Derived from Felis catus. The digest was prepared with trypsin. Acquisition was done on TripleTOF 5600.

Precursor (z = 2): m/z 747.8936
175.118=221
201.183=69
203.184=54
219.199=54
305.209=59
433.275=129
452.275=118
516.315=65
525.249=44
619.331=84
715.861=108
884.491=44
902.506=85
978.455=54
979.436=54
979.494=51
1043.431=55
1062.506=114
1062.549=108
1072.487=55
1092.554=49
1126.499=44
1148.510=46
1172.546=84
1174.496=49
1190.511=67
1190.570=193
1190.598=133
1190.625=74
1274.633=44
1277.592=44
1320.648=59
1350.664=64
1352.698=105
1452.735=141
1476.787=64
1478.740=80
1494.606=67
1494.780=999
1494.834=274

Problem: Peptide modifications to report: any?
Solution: Yes, the peptide has an iTRAQ 8-plex tag on the N-terminus and carbamidomethylation on C2.

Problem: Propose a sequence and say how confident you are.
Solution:
#1 (itraq8)-QC(cam)EGTVILDR: 0.99

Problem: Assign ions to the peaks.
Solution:
y1	175.12
b1	433.28
y4	516.32
y8-H2O	884.49
y8	902.51
b6	979.49
y9	1062.51
b7	1092.55